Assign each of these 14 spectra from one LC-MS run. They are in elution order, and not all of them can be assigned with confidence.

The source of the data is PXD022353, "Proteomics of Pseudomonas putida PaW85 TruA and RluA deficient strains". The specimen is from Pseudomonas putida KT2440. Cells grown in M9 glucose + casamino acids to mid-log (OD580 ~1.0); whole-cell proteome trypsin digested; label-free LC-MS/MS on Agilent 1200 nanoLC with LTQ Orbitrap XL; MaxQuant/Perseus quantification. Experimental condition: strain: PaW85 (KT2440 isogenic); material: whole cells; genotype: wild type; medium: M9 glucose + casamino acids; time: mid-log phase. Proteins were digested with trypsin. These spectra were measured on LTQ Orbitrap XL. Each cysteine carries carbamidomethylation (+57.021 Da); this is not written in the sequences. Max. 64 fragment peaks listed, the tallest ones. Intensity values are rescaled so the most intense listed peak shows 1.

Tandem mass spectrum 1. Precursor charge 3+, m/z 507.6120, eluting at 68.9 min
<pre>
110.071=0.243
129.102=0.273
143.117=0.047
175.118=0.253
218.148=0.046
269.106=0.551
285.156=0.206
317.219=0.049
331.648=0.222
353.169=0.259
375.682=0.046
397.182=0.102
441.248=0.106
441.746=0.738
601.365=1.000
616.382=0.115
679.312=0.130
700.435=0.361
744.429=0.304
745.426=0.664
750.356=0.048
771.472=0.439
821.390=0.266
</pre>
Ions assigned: 218.148 -> y2 +AK, 317.219 -> y3 +V, 601.365 -> y6 +NAV, 700.435 -> y7 +V, 771.472 -> y8 +A, 397.182 -> b4, 679.312 -> b7 +PNA, 750.356 -> b8 +A, 375.682 -> b8^2, 821.390 -> b9 +A, 129.102 -> y1-H2O, 331.648 -> b7-NH3^2, 285.156 -> internal AVN, 110.071 -> immonium H
Sequence: GTHTPNAAAVNAVVAK
ID confidence: 85%
Mass error: +2.3 ppm

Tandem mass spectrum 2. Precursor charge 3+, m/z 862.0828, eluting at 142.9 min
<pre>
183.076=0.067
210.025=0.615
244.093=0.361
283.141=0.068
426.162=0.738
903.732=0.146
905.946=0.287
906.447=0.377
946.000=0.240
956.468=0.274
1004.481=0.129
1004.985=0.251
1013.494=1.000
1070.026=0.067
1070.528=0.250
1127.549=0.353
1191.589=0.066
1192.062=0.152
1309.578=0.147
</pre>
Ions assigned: 905.946 -> y15^2, 956.468 -> y16^2 +T, 1013.494 -> y17^2 +N, 1070.026 -> y18^2 +I, 1127.549 -> y19^2 +D, 1191.589 -> y21^2 +GA, 1004.481 -> y17-H2O^2, 1004.985 -> y17-NH3^2, 183.076 -> b2-H2O, 426.162 -> b5-H2O, 244.093 -> internal GAD, 906.447 -> y15^2 M+1, 1070.528 -> y18^2 M+1
Sequence: EAGADINTGEDWIELDMHGKRPK picked at isotope +2
ID confidence: 90%

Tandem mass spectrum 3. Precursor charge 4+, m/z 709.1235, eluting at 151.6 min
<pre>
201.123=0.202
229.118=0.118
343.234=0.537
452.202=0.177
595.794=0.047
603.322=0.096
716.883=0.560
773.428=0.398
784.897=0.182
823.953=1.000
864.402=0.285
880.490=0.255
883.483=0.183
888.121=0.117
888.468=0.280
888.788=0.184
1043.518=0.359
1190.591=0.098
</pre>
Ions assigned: 603.322 -> y10^2, 716.883 -> y12^2 +NL, 773.428 -> y13^2 +L, 823.953 -> y14^2 +T, 880.490 -> y15^2 +L, 888.121 -> y24^3
Sequence: AVPSGFNQGNTLTLNLNRPDFTTAKR picked at isotope +1
ID confidence: 55%

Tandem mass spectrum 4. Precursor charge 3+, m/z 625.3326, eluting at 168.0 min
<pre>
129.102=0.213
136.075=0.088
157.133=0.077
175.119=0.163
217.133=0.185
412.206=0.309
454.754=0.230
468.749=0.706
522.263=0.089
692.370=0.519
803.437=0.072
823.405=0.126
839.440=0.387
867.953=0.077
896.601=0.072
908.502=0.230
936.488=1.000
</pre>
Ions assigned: 175.119 -> y1 +R, 522.263 -> y4 +EAF, 692.370 -> y6 +GI, 839.440 -> y7 +F, 803.437 -> y14^2, 867.953 -> y15^2 +E, 823.405 -> b7, 412.206 -> b7^2, 936.488 -> b8 +L, 468.749 -> b8^2
Sequence: HEIRAESLPFGIEAFR picked at isotope +2
ID confidence: 70%
Other contenders: HEIRADTLPFGIEAFR picked at isotope +2 (prob. 30%)
More than one sequence is compatible with the scan.

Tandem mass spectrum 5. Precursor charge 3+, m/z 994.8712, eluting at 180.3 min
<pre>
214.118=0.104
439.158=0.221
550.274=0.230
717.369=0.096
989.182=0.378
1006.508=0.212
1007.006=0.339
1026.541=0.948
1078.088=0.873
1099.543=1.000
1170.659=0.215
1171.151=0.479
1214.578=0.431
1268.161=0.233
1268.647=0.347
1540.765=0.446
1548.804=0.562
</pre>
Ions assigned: 1026.541 -> y9, 717.369 -> y13^2, 1078.088 -> y20^2, 1170.659 -> y22^2 +GK, 214.118 -> b2 +NV, 1006.508 -> b9-NH3, 1171.151 -> y22^2 M+1
Sequence: NVNWQGKPVALLLDVGHNPHAAQYLAR picked at isotope +1
ID confidence: 60%

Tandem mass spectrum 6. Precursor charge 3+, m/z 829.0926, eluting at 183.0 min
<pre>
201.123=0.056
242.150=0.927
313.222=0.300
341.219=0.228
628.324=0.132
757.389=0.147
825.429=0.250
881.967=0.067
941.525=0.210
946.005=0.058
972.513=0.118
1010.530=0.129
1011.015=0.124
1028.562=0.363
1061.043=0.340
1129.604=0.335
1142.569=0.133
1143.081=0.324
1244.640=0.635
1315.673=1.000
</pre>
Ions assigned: 825.429 -> y15^2, 881.967 -> y16^2 +L, 946.005 -> y17^2 +Q, 1010.530 -> y18^2 +E, 1061.043 -> y19^2 +T, 1142.569 -> y20^2 +Y, 201.123 -> b2 +VT, 1143.081 -> y20^2 M+1
Sequence: VTYTEQLSDDRINLGGVFISEK picked at isotope +1
ID confidence: 50%
Other contenders: VTYTEQLSDDRVNLAGVFISEK picked at isotope +1 (prob. 40%)
More than one sequence is compatible with the scan.

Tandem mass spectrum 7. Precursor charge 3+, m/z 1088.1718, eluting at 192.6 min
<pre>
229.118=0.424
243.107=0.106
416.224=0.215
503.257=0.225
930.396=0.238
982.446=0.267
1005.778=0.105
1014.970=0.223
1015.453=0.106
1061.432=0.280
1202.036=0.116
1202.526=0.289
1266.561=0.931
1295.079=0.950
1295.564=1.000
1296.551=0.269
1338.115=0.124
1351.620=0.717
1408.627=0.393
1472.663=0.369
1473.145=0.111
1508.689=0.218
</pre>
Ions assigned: 930.396 -> b10, 1061.432 -> b11 +M, 1014.970 -> b20^2, 1202.036 -> b23^2 +TCL, 1266.561 -> b24^2 +E, 1295.079 -> b25^2 +G, 1351.620 -> b26^2 +L, 1408.627 -> b27^2 +N, 1472.663 -> b28^2 +Q, 229.118 -> y2-NH3, 243.107 -> internal NQ
Sequence: GGDGAVSRDDMPSTTPYHLATCLEGLNQANI picked at isotope +2
ID confidence: 45%
Other contenders: GGDGAVSRDDMPSTTPYHLATCLEGLNQANL picked at isotope +2 (prob. 45%)
I/L variants: identical fragment masses.

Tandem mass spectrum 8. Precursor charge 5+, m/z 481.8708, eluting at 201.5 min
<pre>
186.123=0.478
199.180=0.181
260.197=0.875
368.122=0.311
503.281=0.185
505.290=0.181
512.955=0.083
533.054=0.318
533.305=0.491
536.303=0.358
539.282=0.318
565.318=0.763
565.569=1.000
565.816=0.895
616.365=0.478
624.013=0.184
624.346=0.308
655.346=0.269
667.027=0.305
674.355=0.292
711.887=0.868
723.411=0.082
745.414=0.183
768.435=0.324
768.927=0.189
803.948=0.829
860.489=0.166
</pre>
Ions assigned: 260.197 -> y2 +IK, 503.281 -> y4 +NE, 616.365 -> y5 +L, 745.414 -> y6 +E, 655.346 -> y11^2, 711.887 -> y12^2 +I, 768.435 -> y13^2 +L, 803.948 -> y14^2 +A, 536.303 -> y14^3, 860.489 -> y15^2 +I, 186.123 -> internal GK
Sequence: GAEEGKLIALIVRGDHELNEIK picked at isotope +1
ID confidence: 90%

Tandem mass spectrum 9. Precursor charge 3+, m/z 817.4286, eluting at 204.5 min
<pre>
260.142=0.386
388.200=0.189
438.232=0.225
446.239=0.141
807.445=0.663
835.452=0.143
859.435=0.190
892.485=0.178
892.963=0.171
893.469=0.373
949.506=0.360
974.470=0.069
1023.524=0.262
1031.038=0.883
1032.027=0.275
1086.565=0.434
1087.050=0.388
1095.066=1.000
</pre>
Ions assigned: 859.435 -> y8, 974.470 -> y9 +D, 835.452 -> y15^2, 892.963 -> y16^2 +D, 949.506 -> y17^2 +L, 1031.038 -> y18^2 +Y, 1095.066 -> y19^2 +Q, 260.142 -> b2 +MK, 388.200 -> b3 +Q, 893.469 -> y16^2 M+1
Sequence: MKQYLDLVRDVIDNGTLQGNR picked at isotope +2
ID confidence: 90%

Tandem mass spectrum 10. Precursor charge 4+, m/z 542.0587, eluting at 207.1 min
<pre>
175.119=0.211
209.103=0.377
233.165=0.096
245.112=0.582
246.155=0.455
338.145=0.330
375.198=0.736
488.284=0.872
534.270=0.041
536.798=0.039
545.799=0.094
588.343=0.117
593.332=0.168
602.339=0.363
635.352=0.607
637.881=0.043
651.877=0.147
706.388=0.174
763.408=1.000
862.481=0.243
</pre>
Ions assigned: 175.119 -> y1 +R, 246.155 -> y2 +A, 375.198 -> y3 +E, 488.284 -> y4 +I, 635.352 -> y5 +F, 706.388 -> y6 +A, 763.408 -> y7 +G, 862.481 -> y8 +V, 588.343 -> y11^2 +TLV, 209.103 -> b2 +AH, 338.145 -> b3 +E, 534.270 -> b5 +PV, 545.799 -> b10^2, 602.339 -> b11^2 +L, 651.877 -> b12^2 +V, 536.798 -> b10-H2O^2, 593.332 -> b11-H2O^2
Sequence: AHEPVKLVDTLVVGAFIEAR picked at isotope +1
ID confidence: 99%

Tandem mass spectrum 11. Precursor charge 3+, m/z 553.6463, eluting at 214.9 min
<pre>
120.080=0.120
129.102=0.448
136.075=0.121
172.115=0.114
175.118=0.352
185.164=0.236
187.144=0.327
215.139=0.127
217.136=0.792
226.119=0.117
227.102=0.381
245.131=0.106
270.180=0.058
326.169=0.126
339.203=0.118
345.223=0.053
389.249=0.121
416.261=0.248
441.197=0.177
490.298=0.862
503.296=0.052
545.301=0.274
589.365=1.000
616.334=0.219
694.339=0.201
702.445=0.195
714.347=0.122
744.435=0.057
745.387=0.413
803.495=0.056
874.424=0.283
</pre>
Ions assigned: 175.118 -> y1 +R, 389.249 -> y3 +TL, 490.298 -> y4 +T, 589.365 -> y5 +V, 702.445 -> y6 +I, 803.495 -> y7 +T, 245.131 -> b2 +ML, 217.136 -> a2, 187.144 -> internal LT-CO, 215.139 -> internal LT, 227.102 -> internal PE, 326.169 -> internal PEV, 441.197 -> internal PEVD
Sequence: MLPEVDGLTIVTTLR picked at isotope +1
ID confidence: 99%

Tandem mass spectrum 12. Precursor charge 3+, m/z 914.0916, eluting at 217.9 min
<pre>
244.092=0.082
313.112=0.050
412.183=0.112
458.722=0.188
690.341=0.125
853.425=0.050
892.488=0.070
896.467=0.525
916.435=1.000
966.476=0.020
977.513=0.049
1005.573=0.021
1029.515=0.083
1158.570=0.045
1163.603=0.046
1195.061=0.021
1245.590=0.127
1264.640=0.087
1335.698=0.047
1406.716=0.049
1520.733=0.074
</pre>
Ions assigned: 690.341 -> y6, 916.435 -> y8 +PE, 458.722 -> y8^2, 1029.515 -> y9 +L, 1158.570 -> y10 +E, 1245.590 -> y11 +S, 244.092 -> b2 +NE, 313.112 -> b3-H2O, 412.183 -> b4-H2O
Sequence: NESVMLN(+0.98)GWYQGLSELPEGTELDR picked at isotope +2
ID confidence: 85%

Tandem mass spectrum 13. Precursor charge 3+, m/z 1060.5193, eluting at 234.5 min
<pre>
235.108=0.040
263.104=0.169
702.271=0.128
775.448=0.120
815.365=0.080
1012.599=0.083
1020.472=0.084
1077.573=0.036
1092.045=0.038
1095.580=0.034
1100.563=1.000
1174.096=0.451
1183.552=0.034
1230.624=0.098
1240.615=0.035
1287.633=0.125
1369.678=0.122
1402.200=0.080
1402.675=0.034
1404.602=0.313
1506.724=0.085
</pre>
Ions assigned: 775.448 -> y7, 1077.573 -> y10 +SNT, 1369.678 -> y12 +EY, 1506.724 -> y13 +H, 1100.563 -> y19^2, 1174.096 -> y20^2 +F, 1402.200 -> y24^2, 263.104 -> b2 +DF, 1092.045 -> y19-NH3^2, 702.271 -> b6-NH3, 815.365 -> b7-NH3, 235.108 -> a2
Sequence: DFIDNNLFPQLQNLHEYSNTPSAFVVR picked at isotope +1
ID confidence: 40%
Other contenders: DFIDNN(+0.98)LFPQLQNLHEYSNTPSAFVVR (prob. 30%); DFIDN(+0.98)NLFPQLQNLHEYSNTPSAFVVR (prob. 20%)
The extra dalton could be deamidation or an isotope peak.

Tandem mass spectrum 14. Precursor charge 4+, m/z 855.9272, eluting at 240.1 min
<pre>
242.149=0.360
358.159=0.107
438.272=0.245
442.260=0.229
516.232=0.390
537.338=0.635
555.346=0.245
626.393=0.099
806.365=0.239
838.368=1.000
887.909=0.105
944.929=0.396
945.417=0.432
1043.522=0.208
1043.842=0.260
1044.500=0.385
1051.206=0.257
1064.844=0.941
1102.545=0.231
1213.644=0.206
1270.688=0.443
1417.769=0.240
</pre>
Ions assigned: 838.368 -> y15^2, 887.909 -> y16^2 +V, 944.929 -> y17^2 +N, 1064.844 -> y29^3, 1102.545 -> y30^3 +L, 1213.644 -> b11, 1270.688 -> b12 +G, 1417.769 -> b13 +F
Sequence: LLMDTLRAEGLGFLNVADSATHHEM(+15.99)ADLYAK picked at isotope +2
ID confidence: 90%